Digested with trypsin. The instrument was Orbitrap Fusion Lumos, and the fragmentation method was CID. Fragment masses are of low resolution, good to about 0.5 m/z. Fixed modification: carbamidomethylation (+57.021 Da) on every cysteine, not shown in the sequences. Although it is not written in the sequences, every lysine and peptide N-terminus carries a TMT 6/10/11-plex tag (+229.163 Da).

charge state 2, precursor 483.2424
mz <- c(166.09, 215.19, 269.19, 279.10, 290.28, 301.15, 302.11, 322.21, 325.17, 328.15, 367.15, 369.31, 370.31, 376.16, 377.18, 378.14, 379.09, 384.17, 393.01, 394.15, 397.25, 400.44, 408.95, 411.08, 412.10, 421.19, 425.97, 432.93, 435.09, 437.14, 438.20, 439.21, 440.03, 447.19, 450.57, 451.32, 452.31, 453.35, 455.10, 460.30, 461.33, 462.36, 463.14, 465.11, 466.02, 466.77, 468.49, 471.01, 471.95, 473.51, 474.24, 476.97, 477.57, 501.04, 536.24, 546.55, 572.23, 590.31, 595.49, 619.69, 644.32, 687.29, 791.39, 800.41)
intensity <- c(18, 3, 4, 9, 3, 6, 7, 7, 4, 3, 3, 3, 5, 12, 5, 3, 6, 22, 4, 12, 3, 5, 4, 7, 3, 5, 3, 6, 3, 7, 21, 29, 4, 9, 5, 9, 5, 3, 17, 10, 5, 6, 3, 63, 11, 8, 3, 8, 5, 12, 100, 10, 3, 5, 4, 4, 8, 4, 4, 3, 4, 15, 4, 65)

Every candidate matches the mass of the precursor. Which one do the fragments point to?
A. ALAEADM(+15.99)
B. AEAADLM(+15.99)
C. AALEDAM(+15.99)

Answer: B (AEAADLM(+15.99)). A count of matched b and y ions gives 3 for A, 10 for B and 3 for C.

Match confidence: 0.99
What each peak is: [(166.09, "y1"), (279.10, "y2"), (301.15, "b1"), (376.16, "y3-H2O"), (394.15, "y3"), (447.19, "y4-H2O"), (465.11, "y4"), (466.02, "y4 isotope"), (474.24, "precursor-H2O++"), (536.24, "y5"), (572.23, "b4"), (687.29, "b5"), (800.41, "b6")]